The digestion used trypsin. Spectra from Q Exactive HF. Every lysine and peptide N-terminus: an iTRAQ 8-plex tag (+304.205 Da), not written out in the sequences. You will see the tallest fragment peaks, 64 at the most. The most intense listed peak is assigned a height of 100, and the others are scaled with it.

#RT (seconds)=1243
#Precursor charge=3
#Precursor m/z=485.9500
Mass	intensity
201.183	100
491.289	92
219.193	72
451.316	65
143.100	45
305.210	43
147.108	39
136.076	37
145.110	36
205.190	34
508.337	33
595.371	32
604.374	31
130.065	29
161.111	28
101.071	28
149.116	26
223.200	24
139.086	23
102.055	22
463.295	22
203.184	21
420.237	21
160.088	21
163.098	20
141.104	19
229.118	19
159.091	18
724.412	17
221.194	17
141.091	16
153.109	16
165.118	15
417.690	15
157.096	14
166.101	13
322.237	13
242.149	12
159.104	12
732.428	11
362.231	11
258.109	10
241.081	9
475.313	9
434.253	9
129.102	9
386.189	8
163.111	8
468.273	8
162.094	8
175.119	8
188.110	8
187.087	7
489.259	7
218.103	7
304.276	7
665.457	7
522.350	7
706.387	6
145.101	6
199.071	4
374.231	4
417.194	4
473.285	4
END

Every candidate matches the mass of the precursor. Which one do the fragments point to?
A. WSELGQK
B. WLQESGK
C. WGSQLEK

WLQESGK, labeled B. The matched b and y ions number 2 for A, 7 for B and 2 for C.

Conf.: almost certain
Assignments: y1 (451.316); y2 (508.337); y3 (595.371); y4 (724.412); b1 (491.289); b2 (604.374); b3 (732.428); a1 (463.295); immonium Q (101.071); immonium E (102.055); immonium W (159.091); cleaved tag (305.210)